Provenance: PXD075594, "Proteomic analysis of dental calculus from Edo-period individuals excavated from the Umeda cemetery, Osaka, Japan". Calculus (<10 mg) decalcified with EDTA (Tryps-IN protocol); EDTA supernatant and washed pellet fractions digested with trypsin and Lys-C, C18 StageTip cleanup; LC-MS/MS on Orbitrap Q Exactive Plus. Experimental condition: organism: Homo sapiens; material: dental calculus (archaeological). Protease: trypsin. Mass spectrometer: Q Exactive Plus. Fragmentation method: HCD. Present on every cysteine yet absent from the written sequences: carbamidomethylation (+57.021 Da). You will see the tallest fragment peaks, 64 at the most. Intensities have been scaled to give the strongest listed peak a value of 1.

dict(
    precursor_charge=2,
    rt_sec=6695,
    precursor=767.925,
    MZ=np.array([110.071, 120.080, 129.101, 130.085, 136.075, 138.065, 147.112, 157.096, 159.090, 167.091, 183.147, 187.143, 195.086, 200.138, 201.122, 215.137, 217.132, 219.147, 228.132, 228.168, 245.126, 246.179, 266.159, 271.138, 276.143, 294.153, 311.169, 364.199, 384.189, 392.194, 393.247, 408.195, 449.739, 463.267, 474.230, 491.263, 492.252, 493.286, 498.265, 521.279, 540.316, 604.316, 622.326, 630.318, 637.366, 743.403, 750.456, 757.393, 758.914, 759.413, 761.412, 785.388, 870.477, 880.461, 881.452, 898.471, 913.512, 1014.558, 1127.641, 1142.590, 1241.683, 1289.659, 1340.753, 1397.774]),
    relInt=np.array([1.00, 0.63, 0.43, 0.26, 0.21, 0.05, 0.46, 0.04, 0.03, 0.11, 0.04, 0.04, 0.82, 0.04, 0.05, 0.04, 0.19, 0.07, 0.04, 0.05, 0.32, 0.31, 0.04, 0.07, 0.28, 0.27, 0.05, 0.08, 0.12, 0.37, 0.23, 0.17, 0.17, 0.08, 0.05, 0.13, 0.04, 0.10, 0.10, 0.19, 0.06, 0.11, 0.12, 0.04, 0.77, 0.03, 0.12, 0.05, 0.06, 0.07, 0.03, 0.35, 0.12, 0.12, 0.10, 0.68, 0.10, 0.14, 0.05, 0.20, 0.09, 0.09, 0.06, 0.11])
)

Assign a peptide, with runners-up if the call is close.
- HGVNLTYLPFFVK (0.99)

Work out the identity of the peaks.
110.07 (immonium H), 120.08 (immonium F), 129.10 (y(1)-H2O), 130.09 (y(1)-NH3), 136.08 (immonium Y), 147.11 (y(1)), 157.10 (GV internal), 167.09 (a(2)), 187.14 (LT-CO internal), 195.09 (b(2)), 200.14 (NL-CO internal), 215.14 (LT internal), 217.13 (PF-CO internal), 228.13 (NL internal), 228.17 (y(2)-H2O), 245.13 (PF internal), 246.18 (y(2)), 266.16 (a(3)), 271.14 (GVN internal), 276.14 (b(3)-H2O), 294.15 (b(3)), 384.19 (b(7)-H2O^2), 392.19 (PFF internal), 393.25 (y(3)), 408.20 (b(4)), 449.74 (b(8)^2), 491.26 (PFFV internal), 493.29 (a(5)), 498.27 (b(9)^2), 521.28 (b(5)), 540.32 (y(4)), 604.32 (b(6)-H2O), 622.33 (b(6)), 637.37 (y(5)), 750.46 (y(6)), 757.39 (a(7)), 758.91 (parent-H2O^2), 759.41 (parent-H2O^2 M+1), 785.39 (b(7)), 870.48 (a(8)), 880.46 (b(8)-H2O), 881.45 (b(8)-NH3), 898.47 (b(8)), 913.51 (y(7)), 1014.56 (y(8)), 1127.64 (y(9)), 1142.59 (b(10)), 1241.68 (y(10)), 1289.66 (b(11)), 1340.75 (y(11)), 1397.77 (y(12))

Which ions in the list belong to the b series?
b2, b3, b4, b5, b6, b7, b8, b9, b10 and b11.

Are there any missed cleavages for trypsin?
No.

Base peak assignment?
What appears at m/z 110.071 is immonium H, namely the immonium ion of histidine.

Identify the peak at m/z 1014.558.
The signal at m/z 1014.558 is annotated y(8): the last 8 residues (TYLPFFVK), charge 1+.